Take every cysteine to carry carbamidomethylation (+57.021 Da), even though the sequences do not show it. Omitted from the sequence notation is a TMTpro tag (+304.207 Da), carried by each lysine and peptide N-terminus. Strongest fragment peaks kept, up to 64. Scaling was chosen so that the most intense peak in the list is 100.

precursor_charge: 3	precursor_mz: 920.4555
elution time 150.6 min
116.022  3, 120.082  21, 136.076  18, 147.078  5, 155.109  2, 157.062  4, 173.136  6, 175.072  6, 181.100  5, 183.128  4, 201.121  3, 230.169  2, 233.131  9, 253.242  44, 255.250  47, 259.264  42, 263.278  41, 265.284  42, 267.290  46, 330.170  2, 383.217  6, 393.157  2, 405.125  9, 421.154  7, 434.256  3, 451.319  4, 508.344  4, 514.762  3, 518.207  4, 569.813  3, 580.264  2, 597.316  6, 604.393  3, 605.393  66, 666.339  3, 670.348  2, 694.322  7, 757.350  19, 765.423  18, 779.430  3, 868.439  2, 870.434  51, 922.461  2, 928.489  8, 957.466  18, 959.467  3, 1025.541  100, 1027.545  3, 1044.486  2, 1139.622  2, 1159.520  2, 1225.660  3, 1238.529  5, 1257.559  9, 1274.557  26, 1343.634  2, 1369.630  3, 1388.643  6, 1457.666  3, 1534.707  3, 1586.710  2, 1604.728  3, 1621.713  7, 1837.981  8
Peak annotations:
mz,ion
1025.541,y6
605.393,y3
870.434,b4
1274.557,b8
120.082,Imm-F
757.350,b3
765.423,y4
957.466,b5
136.076,Imm-Y
405.125,internal SSDD
928.489,y5
421.154,internal PYC
1621.713,b11
175.072,internal SS
383.217,y4^2
597.316,b2
147.078,internal SS-28
508.344,y2
518.207,internal PYCP
451.319,y1
157.062,internal SS-18
569.813,y7^2
201.121,internal IS
1225.660,y8
1534.707,b10
1369.630,b9-18
434.256,b1
1159.520,b7
1044.486,b6
ID: EYCISSDDLFSLPYCPGK
Chance of being right: 99%
Modifications: only the fixed ones
Chemical formula: C111[13C]14H189N23[15N]4O38S2
Theoretical neutral mass: 2758.3479 Da
Error: -1.2 ppm
Intensity explained: 54%
Cleavages seen: 16 of 17
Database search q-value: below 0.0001
Neutral mass: 2758.345 Da
Order not shown by the fragments: L9-F10

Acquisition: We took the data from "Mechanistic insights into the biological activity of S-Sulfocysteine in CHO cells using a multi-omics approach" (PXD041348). Sample from Cricetulus griseus. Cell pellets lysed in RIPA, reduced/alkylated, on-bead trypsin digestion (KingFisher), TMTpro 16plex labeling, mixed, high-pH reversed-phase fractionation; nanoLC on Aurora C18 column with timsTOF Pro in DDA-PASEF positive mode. Conditions of this sample: run type: fraction series; strain: CHO-K1 GS; material: cells; extract: tryptic peptides, high pH reversed-phase fraction; fraction: fraction 3. enzyme=trypsin. The spectra were recorded on timsTOF Pro.